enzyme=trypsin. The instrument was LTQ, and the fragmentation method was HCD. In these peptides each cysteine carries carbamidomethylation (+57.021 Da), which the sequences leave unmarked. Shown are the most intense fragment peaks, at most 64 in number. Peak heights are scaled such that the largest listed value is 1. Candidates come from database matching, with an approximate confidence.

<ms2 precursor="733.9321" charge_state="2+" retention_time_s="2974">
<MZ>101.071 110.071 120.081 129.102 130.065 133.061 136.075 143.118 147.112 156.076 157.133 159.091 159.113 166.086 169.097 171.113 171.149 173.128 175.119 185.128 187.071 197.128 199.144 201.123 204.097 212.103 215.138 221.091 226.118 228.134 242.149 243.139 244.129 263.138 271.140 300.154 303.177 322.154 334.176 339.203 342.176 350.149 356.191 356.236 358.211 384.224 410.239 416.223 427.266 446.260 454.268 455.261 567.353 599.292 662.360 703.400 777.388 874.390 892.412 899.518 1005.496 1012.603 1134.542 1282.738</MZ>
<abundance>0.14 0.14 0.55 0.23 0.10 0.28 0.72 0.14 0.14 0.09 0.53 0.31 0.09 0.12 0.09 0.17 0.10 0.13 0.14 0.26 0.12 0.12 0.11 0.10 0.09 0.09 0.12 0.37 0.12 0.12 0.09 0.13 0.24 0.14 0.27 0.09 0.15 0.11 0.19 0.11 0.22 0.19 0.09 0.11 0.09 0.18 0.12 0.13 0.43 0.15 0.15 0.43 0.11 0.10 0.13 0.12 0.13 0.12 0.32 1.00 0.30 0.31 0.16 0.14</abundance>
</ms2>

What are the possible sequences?
ALGGGVIPVSAVLADK
Assignment confidence: near certain, 99%
Not ruled out: n/a

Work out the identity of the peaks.
899.518: y9, 157.133: a2, 427.266: a6, 455.261: b6, 1012.603: y10, 271.140: int(GGGV), 185.128: b2, 244.129: y2-H2O, 129.102: y1-H2O, 446.260: y4, 454.268: int(PVSAV), 1282.738: y14, 147.112: y1, 228.134: int(LGG), 703.400: y7, 567.353: int(PVSAVL), 300.154: int(LAD), 242.149: b3, 356.191: b5

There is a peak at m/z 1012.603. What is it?
m/z 1012.603: y10, the last 10 residues (IPVSAVLADK), charge 1+.

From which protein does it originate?
Ornithine aminotransferase, mitochondrial (DELTA-OAT, Q9FNK4), residues 295 to 310; the same sequence is also encoded elsewhere (other genes: 3).

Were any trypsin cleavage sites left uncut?
Zero missed sites.